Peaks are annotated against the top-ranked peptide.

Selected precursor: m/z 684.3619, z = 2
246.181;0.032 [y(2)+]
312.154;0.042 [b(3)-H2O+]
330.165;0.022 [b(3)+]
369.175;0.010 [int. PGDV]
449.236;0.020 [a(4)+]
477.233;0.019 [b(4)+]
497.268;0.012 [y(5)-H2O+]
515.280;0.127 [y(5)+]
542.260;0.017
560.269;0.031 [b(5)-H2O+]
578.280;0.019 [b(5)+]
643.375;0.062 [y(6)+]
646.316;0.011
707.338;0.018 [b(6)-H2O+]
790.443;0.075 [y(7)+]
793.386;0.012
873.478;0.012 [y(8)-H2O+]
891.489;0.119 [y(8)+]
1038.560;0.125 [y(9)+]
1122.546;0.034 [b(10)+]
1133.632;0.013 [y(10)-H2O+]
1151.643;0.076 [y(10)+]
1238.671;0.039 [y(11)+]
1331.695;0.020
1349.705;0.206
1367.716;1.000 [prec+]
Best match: ESLFTFKPGDVK
P(correct): 0.99
Mods: none
Molecular formula: C64H98N14O19
Calculated mass: 1366.7133 Da
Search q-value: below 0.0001
Protein match: Cell division protein FtsA (Amuc_1101, B2UR42)
Position in protein: 541-552
Neutral mass: 1366.709 Da
Residues the ladder does not order: P8-D10, V11-K12

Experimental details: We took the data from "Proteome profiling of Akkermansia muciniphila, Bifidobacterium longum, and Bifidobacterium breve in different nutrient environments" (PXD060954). The sample derives from Akkermansia muciniphila ATCC BAA-835. Recorded for this sample: strain: ATCC BAA-835; treatment: monoculture; medium: BHI base medium; material: cell pellet; time: 24 h. Peptides were produced with trypsin as the protease. For these measurements the instrument was timsTOF Pro.